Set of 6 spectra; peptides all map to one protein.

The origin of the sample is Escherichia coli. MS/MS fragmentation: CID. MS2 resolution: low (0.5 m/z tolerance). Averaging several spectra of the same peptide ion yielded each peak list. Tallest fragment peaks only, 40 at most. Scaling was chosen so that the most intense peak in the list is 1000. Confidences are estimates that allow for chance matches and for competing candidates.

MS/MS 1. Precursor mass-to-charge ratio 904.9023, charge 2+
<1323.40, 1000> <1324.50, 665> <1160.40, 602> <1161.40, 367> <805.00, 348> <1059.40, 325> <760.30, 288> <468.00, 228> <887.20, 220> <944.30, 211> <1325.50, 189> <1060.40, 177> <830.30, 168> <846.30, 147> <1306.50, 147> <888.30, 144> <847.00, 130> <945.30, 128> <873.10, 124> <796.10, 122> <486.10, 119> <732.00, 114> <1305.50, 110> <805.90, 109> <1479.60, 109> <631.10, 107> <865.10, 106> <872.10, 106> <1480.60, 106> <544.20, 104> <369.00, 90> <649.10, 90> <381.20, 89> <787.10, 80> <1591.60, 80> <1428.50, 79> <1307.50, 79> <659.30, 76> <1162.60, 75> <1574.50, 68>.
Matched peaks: y3+ +YAK = 381.20 | y4+ +Y = 544.20 | y5+ +D = 659.30 | y7+ +GN = 830.30 | y8+ +N = 944.30 | y9+ +D = 1059.40 | y10+ +T = 1160.40 | y11+ +Y = 1323.40 | y13+ +GV = 1479.60 | y14++ +E = 805.00 | b5+ = 486.10 | b6+ +Y = 649.10 | b13+ = 1428.50 | y11-H2O+ = 1305.50 | y11-NH3+ = 1306.50 | b4-H2O+ = 369.00 | b6-H2O+ = 631.10 | b14-NH3+ = 1574.50 | y8+ M+1 = 945.30 | y9+ M+1 = 1060.40 | y10+ M+1 = 1161.40 | y11-NH3+ M+1 = 1307.50 | y11+ M+1 = 1324.50 | y13+ M+1 = 1480.60
Suggested sequence: SIEGVYTDNGNDYYAK
Confidence: high, 99%

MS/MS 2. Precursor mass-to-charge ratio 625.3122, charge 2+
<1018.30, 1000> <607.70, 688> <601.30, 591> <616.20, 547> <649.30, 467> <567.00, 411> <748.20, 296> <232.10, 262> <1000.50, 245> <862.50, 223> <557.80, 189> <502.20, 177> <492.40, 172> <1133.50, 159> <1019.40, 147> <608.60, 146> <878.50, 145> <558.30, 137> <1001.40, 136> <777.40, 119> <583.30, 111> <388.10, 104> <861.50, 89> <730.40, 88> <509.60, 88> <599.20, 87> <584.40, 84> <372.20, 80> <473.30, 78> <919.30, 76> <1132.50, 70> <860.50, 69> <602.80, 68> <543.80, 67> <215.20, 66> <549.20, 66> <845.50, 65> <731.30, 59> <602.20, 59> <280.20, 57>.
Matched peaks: y2+ +NV = 232.10 | y4+ +GV = 388.10 | y5+ +N = 502.20 | y6+ +F = 649.30 | y7+ +Q = 777.40 | y8+ +T = 878.50 | b4+ = 372.20 | b5+ +T = 473.30 | b6+ +Q = 601.30 | b7+ +F = 748.20 | b8+ +N = 862.50 | b9+ +G = 919.30 | b10+ +V = 1018.30 | y2-NH3+ = 215.20 | y8-H2O+ = 860.50 | y8-NH3+ = 861.50 | y11-NH3+ = 1133.50 | b6-H2O+ = 583.30 | b7-H2O+ = 730.40 | b8-NH3+ = 845.50 | b10-H2O+ = 1000.50 | precursor-H2O++ = 616.20 | b6+ M+1 = 602.20 | b10+ M+1 = 1019.40
Suggested sequence: VSGQTQFNGVNV
Confidence: high, 99%

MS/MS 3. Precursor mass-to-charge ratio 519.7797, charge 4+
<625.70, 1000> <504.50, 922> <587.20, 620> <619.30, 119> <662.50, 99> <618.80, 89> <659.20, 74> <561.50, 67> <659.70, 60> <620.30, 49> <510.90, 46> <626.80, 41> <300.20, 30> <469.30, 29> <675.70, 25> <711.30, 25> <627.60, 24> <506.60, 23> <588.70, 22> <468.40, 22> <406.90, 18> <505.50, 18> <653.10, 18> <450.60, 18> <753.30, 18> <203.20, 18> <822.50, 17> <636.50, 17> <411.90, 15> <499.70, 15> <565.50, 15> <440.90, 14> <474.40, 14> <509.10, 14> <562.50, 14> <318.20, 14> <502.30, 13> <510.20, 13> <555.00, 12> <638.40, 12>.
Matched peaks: y10++ = 561.50 | y12++ +LD = 675.70 | y16+++ = 587.20 | y17+++ +D = 625.70 | y18+++ +T = 659.20 | b3-H2O+ = 300.20 | b9-H2O++ = 469.30 | y11++ or b12-H2O++ = 618.80
Suggested sequence: TTDPLKALDDAIASVDKFR
Confidence: high, 99%

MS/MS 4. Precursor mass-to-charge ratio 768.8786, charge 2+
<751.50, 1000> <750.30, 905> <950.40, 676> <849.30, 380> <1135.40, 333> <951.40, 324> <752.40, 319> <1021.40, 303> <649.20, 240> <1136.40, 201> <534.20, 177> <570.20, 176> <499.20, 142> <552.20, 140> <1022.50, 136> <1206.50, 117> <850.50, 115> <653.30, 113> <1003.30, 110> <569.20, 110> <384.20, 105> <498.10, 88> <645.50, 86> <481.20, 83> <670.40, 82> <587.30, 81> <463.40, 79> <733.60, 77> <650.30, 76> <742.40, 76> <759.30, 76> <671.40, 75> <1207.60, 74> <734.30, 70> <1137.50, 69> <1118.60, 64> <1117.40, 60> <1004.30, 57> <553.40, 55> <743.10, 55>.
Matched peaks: y5+ = 534.20 | y6+ +D = 649.20 | y7+ +T = 750.30 | y8+ +V = 849.30 | y9+ +T = 950.40 | y10+ +A = 1021.40 | y11+ +N = 1135.40 | y12+ +A = 1206.50 | b7+ = 587.30 | b11+ = 1003.30 | y11-H2O+ = 1117.40 | b5-H2O+ = 384.20 | b6-H2O+ = 498.10 | b6-NH3+ = 499.20 | b7-H2O+ = 569.20 | b7-NH3+ = 570.20 | a9+ = 759.30 | y6+ M+1 = 650.30 | y9+ M+1 = 951.40 | y10+ M+1 = 1022.50 | y11+ M+1 = 1136.40 | y12+ M+1 = 1207.60
Suggested sequence: TGATANATVTDANTTK
Confidence: high, 99%

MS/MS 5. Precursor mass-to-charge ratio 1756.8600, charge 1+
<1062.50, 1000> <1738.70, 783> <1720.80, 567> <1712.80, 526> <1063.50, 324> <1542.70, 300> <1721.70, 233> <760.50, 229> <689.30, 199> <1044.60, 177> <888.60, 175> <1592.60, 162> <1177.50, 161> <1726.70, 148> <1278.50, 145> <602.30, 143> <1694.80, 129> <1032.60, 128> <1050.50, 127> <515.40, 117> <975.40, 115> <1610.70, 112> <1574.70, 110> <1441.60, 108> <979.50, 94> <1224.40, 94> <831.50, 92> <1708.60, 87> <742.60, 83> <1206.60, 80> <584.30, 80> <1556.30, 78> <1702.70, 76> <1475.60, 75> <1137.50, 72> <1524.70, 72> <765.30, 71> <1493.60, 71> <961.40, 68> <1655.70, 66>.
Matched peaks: y5+ = 515.40 | y6+ +S = 602.30 | y7+ +S = 689.30 | y8+ +A = 760.50 | y9+ +A = 831.50 | y11+ +SG = 975.40 | y12+ +S = 1062.50 | y13+ +D = 1177.50 | y14+ +T = 1278.50 | y15+ +Y = 1441.60 | y16+ +T = 1542.70 | y17+ +I = 1655.70 | b17+ = 1610.70 | y6-H2O+ = 584.30 | b7-NH3+ = 765.30 | b10-H2O+ = 979.50 | b11-H2O+ = 1050.50 | b12-H2O+ = 1137.50 | b13-H2O+ = 1224.40 | b16-H2O+ = 1493.60 | b17-H2O+ = 1592.60 | precursor-H2O+ = 1738.70 | y12+ M+1 = 1063.50
Suggested sequence: TITYTDSSGAASSPTAVK
Confidence: high, 99%

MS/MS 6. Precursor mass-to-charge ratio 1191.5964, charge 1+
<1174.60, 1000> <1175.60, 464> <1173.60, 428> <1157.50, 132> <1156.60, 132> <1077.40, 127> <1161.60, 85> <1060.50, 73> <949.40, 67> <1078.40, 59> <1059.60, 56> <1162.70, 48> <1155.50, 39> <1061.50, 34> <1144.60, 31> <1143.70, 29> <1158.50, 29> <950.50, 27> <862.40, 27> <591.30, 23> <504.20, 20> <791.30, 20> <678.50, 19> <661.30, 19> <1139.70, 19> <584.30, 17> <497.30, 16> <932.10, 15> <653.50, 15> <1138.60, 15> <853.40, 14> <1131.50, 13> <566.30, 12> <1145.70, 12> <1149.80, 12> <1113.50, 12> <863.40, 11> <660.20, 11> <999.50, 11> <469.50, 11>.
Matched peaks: y5+ = 591.30 | y8+ +ALS = 862.40 | y9+ +S = 949.40 | y10+ +Q = 1077.40 | precursor-H2O+ = 1173.60 | precursor-NH3+ = 1174.60 | y8+ M+1 = 863.40 | y9+ M+1 = 950.50 | y10+ M+1 = 1078.40
Suggested sequence: NQSALSSSIER
Confidence: high, 99%

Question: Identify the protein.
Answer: Flagellin (fliC, P04949).

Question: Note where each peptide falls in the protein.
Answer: NQSALSSSIER (21-31), VSGQTQFNGVNV (126-137), SIEGVYTDNGNDYYAK (220-235), TGATANATVTDANTTK (260-275), TITYTDSSGAASSPTAVK (343-360), TTDPLKALDDAIASVDKFR (407-425).

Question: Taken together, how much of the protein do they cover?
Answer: The coverage comes to 92 of 498 residues, or 18%.